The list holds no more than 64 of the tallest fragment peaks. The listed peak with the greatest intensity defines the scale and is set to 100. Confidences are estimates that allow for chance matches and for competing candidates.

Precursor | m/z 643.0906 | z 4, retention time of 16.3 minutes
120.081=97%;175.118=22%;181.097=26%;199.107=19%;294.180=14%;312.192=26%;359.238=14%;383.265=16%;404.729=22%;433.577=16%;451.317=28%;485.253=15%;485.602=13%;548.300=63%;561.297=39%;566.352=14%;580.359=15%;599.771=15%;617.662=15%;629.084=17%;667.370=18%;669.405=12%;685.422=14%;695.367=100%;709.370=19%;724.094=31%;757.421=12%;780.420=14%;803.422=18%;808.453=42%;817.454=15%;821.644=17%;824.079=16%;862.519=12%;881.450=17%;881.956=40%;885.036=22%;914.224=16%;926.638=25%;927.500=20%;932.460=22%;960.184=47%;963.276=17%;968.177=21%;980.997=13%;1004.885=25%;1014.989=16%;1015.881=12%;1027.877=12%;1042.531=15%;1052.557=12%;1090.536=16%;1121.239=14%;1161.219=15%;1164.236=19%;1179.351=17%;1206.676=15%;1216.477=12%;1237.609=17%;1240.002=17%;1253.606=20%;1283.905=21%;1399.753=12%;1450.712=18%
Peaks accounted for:
175.12: y1
359.24: y3
561.30: y5
803.42: y7
932.46: y8
1090.54: y10
1237.61: y11
1450.71: y13
881.45: y16++
548.30: b2
695.37: b3
808.45: b4
667.37: a3
294.18: internal-IPT-H2O
312.19: internal-IPT
120.08: immonium F
First choice: [TMTpro]-ENFIPTIVNFSAEEISDAIR, firm, 99%
Mods: a TMTpro tag on the N-terminus; Calculated mass: 2568.3396 Da; Precursor mass error: -2.5 ppm; Intensity explained: 39%; Bond coverage: 11 of 19; Protein: Cytoplasmic dynein 1 heavy chain 1 (DYNC1H1, Q14204); Species: Homo sapiens; Neutral mass: 2568.333 Da

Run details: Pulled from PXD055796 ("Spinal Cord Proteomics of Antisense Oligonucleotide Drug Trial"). Origin (species): Homo sapiens. Sample conditions: run type: fraction series; material: spinal cord tissue; extract: high-pH reversed-phase peptide fraction; fraction: 87. Protease used: trypsin. Spectra were recorded on Orbitrap Astral using HCD fragmentation.